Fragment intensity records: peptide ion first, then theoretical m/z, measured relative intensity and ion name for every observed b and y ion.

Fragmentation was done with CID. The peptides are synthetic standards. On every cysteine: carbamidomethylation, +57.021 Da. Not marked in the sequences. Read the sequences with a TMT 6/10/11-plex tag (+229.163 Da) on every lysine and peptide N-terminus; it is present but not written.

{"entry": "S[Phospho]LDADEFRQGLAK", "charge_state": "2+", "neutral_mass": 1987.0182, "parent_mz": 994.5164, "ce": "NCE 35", "peaks": {"376.276": [100, "y1"], "397.169": [2, "b1"], "447.313": [5, "y2"], "510.253": [1, "b2"], "524.827": [4, "y7++"], "560.397": [23, "y3"], "589.348": [6, "y8++"], "617.418": [4, "y4"], "622.281": [1, "b8++"], "625.280": [10, "b3"], "646.862": [3, "y9++"], "682.380": [15, "y10++"], "686.311": [1, "b9++"], "696.317": [3, "b4"], "714.822": [8, "b10++"], "739.894": [4, "y11++"], "745.477": [6, "y5"], "771.364": [3, "b11++"], "796.436": [9, "y12++"], "806.882": [32, "b12++"], "811.344": [12, "b5"], "901.578": [66, "y6"], "940.386": [11, "b6"], "1048.646": [11, "y7"], "1087.455": [2, "b7"], "1177.689": [28, "y8"], "1243.556": [2, "b8"], "1292.716": [3, "y9"], "1363.753": [21, "y10"], "1371.614": [2, "b9"], "1478.780": [3, "y11"], "1541.720": [1, "b11"], "1591.864": [3, "y12"], "1612.757": [5, "b12"]}}

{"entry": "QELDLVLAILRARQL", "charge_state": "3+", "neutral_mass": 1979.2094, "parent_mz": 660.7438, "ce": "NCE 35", "peaks": {"358.229": [3, "b1"], "378.746": [3, "y6++"], "416.262": [5, "y3"], "470.806": [2, "y8++"], "487.271": [15, "b2"], "527.348": [4, "y9++"], "576.882": [17, "y10++"], "600.355": [2, "b3"], "633.424": [100, "y11++"], "643.400": [5, "y5"], "690.938": [8, "y12++"], "715.382": [54, "b4"], "747.480": [24, "y13++"], "756.484": [5, "y6"], "782.985": [5, "b12++"], "812.001": [21, "y14++"], "828.466": [26, "b5"], "861.035": [13, "b13++"], "869.568": [5, "y7"], "925.065": [10, "b14++"], "927.535": [32, "b6"], "1040.619": [3, "b7"], "1053.689": [3, "y9"], "1111.656": [6, "b8"]}}

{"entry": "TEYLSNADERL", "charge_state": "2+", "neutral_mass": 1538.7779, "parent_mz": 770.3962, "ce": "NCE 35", "peaks": {"288.203": [9, "y2"], "331.218": [3, "b1"], "417.246": [60, "y3"], "460.260": [11, "b2"], "532.273": [1, "y4"], "603.310": [2, "y5"], "605.291": [1, "y10++"], "623.324": [9, "b3"], "704.849": [35, "b10++"], "717.353": [3, "y6"], "736.408": [13, "b4"], "804.385": [6, "y7"], "823.440": [5, "b5"], "917.469": [5, "y8"], "937.483": [5, "b6"], "1008.520": [6, "b7"], "1080.532": [10, "y9"], "1123.547": [100, "b8"], "1209.575": [5, "y10"], "1252.589": [7, "b9"]}}

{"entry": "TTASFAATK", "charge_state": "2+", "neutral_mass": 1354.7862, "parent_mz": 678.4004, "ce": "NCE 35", "peaks": {"331.218": [38, "b1"], "376.276": [55, "y1"], "383.737": [2, "y5++"], "427.253": [2, "y6++"], "432.266": [45, "b2"], "462.771": [4, "y7++"], "477.323": [66, "y2"], "503.303": [56, "b3"], "513.295": [12, "y8++"], "548.361": [83, "y3"], "590.335": [62, "b4"], "619.398": [100, "y4"], "737.403": [50, "b5"], "766.466": [53, "y5"], "808.440": [72, "b6"], "853.498": [92, "y6"], "879.477": [58, "b7"], "924.535": [49, "y7"], "980.525": [29, "b8"], "1025.583": [61, "y8"]}}

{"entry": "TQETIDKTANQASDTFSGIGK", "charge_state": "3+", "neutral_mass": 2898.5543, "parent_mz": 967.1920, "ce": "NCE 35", "peaks": {"331.218": [6, "b1"], "376.276": [18, "y1"], "433.297": [34, "y2"], "459.276": [1, "b2"], "546.381": [9, "y3"], "588.319": [3, "b3"], "603.403": [25, "y4"], "606.327": [1, "y10++"], "670.356": [1, "y11++"], "688.395": [19, "b8++"], "689.367": [26, "b4"], "690.435": [43, "y5"], "723.914": [9, "b9++"], "727.378": [3, "y12++"], "762.896": [3, "y13++"], "780.935": [19, "b10++"], "802.451": [6, "b5"], "813.420": [4, "y14++"], "837.503": [34, "y6"], "844.965": [69, "b11++"], "880.483": [54, "b12++"], "917.478": [32, "b6"], "923.999": [22, "b13++"], "938.551": [94, "y7"], "981.513": [100, "b14++"], "992.049": [6, "y15++"], "1032.036": [44, "b15++"], "1049.563": [7, "y16++"], "1053.578": [16, "y8"], "1106.105": [38, "y17++"], "1140.610": [47, "y9"], "1149.087": [13, "b17++"], "1156.629": [6, "y18++"], "1177.597": [25, "b18++"], "1211.647": [25, "y10"], "1221.150": [15, "y19++"], "1234.140": [38, "b19++"], "1262.650": [13, "b20++"], "1274.736": [3, "b7"], "1285.179": [7, "y20++"], "1339.706": [7, "y11"], "1375.783": [4, "b8"], "1446.820": [3, "b9"], "1453.748": [9, "y12"], "1524.786": [6, "y13"], "1560.863": [4, "b10"], "1688.922": [1, "b11"]}}

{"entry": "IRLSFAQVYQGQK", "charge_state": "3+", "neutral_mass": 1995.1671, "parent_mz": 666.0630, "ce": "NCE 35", "peaks": {"250.181": [4, "b2++"], "343.254": [6, "b1"], "345.211": [6, "y4++"], "376.276": [46, "y1"], "423.774": [12, "b5++"], "426.742": [4, "y5++"], "459.292": [10, "b6++"], "476.277": [4, "y6++"], "499.355": [4, "b2"], "504.334": [12, "y2"], "523.321": [76, "b7++"], "540.306": [4, "y7++"], "561.356": [84, "y3"], "572.856": [92, "b8++"], "575.825": [6, "y8++"], "612.439": [62, "b3"], "649.359": [16, "y9++"], "654.387": [50, "b9++"], "689.414": [42, "y4"], "692.875": [4, "y10++"], "699.471": [4, "b4"], "718.417": [100, "b10++"], "746.927": [26, "b11++"], "749.417": [6, "y11++"], "810.957": [32, "b12++"], "827.467": [6, "y12++"], "846.540": [8, "b5"], "852.478": [38, "y5"], "917.577": [4, "b6"], "951.546": [4, "y6"], "1045.636": [18, "b7"], "1079.605": [4, "y7"], "1144.704": [14, "b8"], "1150.642": [4, "y8"], "1307.767": [4, "b9"]}}

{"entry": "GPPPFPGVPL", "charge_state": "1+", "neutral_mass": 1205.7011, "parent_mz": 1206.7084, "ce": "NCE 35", "peaks": {"482.297": [2, "y5"], "725.418": [25, "b5"], "726.419": [3, "y7"], "823.471": [10, "y8"], "879.493": [15, "b7"], "920.524": [52, "y9"], "978.561": [100, "b8"], "1075.614": [2, "b9"]}}

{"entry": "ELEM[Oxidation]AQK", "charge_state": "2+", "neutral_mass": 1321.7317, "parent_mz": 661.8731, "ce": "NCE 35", "peaks": {"359.213": [50, "b1"], "376.276": [100, "y1"], "601.339": [100, "b3"], "722.407": [50, "y4"]}}

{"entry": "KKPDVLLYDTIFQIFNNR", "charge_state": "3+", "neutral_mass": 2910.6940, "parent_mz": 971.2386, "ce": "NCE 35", "peaks": {"472.847": [2, "b2++"], "550.273": [3, "y4"], "578.886": [100, "b4++"], "587.428": [3, "b1"], "628.421": [8, "b5++"], "634.325": [1, "y10++"], "663.357": [7, "y5"], "684.963": [21, "b6++"], "741.505": [25, "b7++"], "791.416": [7, "y6"], "823.036": [17, "b8++"], "828.941": [2, "y13++"], "880.550": [59, "b9++"], "931.074": [13, "b10++"], "935.989": [6, "y15++"], "938.484": [29, "y7"], "944.686": [4, "b2"], "987.616": [9, "b11++"], "1051.568": [8, "y8"], "1061.150": [12, "b12++"], "1125.179": [11, "b13++"], "1152.616": [27, "y9"], "1156.766": [2, "b4"], "1163.144": [3, "y17++"], "1181.721": [9, "b14++"], "1255.255": [5, "b15++"], "1255.834": [4, "b5"], "1267.643": [8, "y10"], "1312.277": [7, "b16++"], "1368.918": [8, "b6"], "1430.706": [11, "y11"], "1482.002": [1, "b7"], "1543.790": [5, "y12"], "1755.943": [24, "y14"], "1968.023": [1, "y16"]}}

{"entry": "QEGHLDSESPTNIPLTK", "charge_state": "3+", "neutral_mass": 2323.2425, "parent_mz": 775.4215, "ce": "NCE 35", "peaks": {"344.234": [2, "y4++"], "376.276": [6, "y1"], "455.235": [2, "b6++"], "477.323": [4, "y2"], "487.271": [1, "b2"], "544.293": [1, "b3"], "556.847": [6, "y8++"], "563.272": [4, "b8++"], "590.407": [3, "y3"], "600.363": [2, "y9++"], "606.788": [8, "b9++"], "664.885": [1, "y10++"], "681.352": [3, "b4"], "687.460": [100, "y4"], "705.839": [3, "b11++"], "708.401": [2, "y11++"], "762.860": [9, "b12++"], "794.436": [2, "b5"], "800.544": [4, "y5"], "819.402": [71, "b13++"], "867.928": [2, "b14++"], "909.463": [3, "b6"], "914.587": [2, "y6"], "919.497": [1, "y15++"], "924.470": [3, "b15++"], "974.994": [2, "b16++"], "1112.688": [4, "y8"], "1125.537": [4, "b8"], "1199.720": [1, "y9"], "1212.569": [6, "b9"], "1637.797": [1, "b13"]}}

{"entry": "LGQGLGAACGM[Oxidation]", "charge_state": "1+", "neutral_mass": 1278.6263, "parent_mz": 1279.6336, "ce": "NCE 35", "peaks": {"383.105": [2, "y3"], "400.276": [3, "b2"], "454.142": [2, "y4"], "525.180": [1, "y5"], "528.334": [28, "b3"], "582.201": [4, "y6"], "585.356": [22, "b4"], "695.285": [2, "y7"], "698.440": [60, "b5"], "752.307": [11, "y8"], "755.461": [47, "b6"], "826.498": [90, "b7"], "880.365": [4, "y9"], "897.536": [100, "b8"], "937.387": [23, "y10"], "1057.566": [82, "b9"], "1114.588": [72, "b10"]}}